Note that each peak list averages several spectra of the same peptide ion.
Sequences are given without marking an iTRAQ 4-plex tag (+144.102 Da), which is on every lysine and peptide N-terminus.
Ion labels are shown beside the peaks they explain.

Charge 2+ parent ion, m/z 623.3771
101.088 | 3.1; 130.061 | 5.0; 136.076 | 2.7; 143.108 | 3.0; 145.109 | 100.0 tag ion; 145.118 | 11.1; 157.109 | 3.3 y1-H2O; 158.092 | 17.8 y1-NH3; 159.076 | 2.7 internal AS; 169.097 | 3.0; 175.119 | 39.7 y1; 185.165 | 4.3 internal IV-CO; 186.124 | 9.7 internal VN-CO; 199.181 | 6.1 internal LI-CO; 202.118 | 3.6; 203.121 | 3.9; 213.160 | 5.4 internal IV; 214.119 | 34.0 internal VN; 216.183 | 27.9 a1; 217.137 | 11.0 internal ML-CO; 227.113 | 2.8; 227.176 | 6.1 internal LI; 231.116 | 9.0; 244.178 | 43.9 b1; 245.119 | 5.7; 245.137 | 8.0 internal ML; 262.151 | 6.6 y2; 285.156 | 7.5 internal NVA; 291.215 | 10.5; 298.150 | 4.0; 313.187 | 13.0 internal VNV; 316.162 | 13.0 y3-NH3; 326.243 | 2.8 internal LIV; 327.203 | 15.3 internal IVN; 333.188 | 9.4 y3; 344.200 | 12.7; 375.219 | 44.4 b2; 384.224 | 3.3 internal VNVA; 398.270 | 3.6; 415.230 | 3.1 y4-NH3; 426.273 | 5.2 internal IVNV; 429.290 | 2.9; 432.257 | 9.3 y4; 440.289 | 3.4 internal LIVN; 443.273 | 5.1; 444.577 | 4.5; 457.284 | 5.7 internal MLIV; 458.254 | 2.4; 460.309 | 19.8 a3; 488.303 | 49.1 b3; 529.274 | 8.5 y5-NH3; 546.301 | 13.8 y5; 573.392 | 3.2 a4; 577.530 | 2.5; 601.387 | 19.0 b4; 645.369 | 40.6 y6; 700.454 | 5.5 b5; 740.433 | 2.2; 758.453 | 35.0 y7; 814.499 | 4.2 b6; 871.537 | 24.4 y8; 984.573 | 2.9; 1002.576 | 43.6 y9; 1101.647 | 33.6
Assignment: VMLIVNVASR
Confidence in the match: 99%
Modified residues: only the fixed ones | Calculated mass: 1244.7397 Da | Matched intensity: 84% | Organism: Arabidopsis thaliana | Stretches of unproven order: none

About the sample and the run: Taxonomy: Arabidopsis thaliana. The spectra were recorded with HCD fragmentation.